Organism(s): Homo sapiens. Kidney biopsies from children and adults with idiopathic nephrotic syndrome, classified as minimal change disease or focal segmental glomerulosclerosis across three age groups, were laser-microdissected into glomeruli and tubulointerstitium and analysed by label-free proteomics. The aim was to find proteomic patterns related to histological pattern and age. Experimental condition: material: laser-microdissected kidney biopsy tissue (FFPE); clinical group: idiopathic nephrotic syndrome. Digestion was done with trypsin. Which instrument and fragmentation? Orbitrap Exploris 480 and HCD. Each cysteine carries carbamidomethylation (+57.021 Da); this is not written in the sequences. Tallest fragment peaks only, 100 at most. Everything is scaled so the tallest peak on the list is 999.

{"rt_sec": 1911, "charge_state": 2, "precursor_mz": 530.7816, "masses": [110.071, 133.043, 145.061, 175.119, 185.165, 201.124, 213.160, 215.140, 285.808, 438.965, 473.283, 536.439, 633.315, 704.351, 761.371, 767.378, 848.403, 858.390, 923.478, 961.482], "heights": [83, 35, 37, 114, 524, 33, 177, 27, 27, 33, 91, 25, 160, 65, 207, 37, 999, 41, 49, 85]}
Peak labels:
175.119 → y1
473.283 → y4
633.315 → y5
704.351 → y6
761.371 → y7
848.403 → y8
961.482 → y9
213.160 → b2
185.165 → a2
145.061 → int(SG)
201.124 → int(LS)
133.043 → immonium C(cam)
ID: VLSGACGLQR
P(correct): 99%
Other candidates: none close
Chemical formula: C43H77N15O14S; Monoisotopic mass: 1059.5495 Da; Intensity explained: 89%; Peptide ends: one end was not made by the enzyme